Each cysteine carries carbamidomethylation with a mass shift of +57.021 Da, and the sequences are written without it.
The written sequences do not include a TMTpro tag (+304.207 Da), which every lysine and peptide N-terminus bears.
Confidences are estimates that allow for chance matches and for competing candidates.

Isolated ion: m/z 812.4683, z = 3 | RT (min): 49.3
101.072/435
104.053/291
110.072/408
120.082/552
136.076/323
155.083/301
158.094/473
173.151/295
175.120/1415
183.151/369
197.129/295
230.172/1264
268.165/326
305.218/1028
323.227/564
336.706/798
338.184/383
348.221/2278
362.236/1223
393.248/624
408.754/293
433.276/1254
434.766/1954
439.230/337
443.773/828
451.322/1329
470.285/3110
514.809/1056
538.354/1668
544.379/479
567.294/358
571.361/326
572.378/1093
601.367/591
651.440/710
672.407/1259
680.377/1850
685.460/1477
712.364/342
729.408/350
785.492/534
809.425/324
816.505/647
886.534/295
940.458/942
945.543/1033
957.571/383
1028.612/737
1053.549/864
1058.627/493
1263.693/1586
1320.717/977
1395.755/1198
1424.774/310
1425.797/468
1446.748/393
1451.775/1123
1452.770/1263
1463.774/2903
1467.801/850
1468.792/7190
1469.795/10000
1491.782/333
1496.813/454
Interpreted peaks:
mz,ion
451.322,y1 +K
538.354,y2 +S
651.440,y3 +L
433.276,b1 +Q
601.367,b3 +PA
672.407,b4 +A
785.492,b5 +L
886.534,b6 +T
957.571,b7 +A
1028.612,b8 +A
101.072,immonium Q
305.218,cleaved tag
Sequence: QPAALTAALAAEDEQLSK
Estimated probability: 0.90
Runners-up: none found
Modifications: only the fixed ones
Elemental formula: C94[13C]14H181N23[15N]4O35
Calculated monoisotopic mass: 2434.3564 Da
Neutral mass: 2434.383 Da
Apparently also in the isolation window: GPILMELQTYR/2 at m/z 812.96, with y1 175.120, y2 338.184, y3 439.230, y4 567.294, b3 572.378, y5 680.377, b4 685.460, y6 809.425, b5 816.505, y7 940.458, b6 945.543, y8 1053.549, b7 1058.627

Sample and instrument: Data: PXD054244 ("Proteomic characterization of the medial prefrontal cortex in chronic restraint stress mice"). The sample was prepared from Mus musculus. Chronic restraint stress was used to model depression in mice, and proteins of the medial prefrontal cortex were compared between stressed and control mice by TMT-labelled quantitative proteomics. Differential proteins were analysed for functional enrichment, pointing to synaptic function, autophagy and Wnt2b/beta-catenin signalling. Digest: trypsin. Run on Orbitrap Fusion Lumos.